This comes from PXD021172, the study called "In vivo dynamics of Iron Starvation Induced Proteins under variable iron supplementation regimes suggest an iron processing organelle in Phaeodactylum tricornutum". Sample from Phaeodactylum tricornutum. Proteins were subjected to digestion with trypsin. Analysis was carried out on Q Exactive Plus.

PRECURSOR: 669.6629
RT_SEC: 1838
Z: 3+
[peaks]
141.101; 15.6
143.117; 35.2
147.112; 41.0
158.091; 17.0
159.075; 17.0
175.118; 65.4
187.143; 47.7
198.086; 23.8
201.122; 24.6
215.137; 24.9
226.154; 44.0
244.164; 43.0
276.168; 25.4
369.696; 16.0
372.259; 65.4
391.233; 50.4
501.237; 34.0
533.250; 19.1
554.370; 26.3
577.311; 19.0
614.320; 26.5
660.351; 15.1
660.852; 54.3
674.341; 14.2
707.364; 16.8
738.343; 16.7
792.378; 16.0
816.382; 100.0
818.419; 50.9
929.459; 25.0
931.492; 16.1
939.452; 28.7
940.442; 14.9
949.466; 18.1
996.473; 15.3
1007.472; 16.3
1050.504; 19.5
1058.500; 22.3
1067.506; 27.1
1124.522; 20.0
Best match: RADGTISDLENQYGDPKK
Certainty: fairly high
Lower-ranked matches: none found
PTMs: none | Monoisotopic mass: 2005.9705 Da | Error: -1.8 ppm | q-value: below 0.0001 | Source protein: Uncharacterized protein (PTTT1_LOCUS54827, A0A8J9TG13) | Protein positions: 114-131 | Observed mass: 2005.967 Da | Order taken from the database: R1-T5, S7-D8, N11-Q12, Y13-D15, P16-K17
Fragment annotation: 147.112 (y1) | 372.259 (y3) | 501.237 (b5) | 614.320 (b6) | 707.364 (y6) | 816.382 (b8) | 929.459 (b9) | 949.466 (y8) | 1058.500 (b10)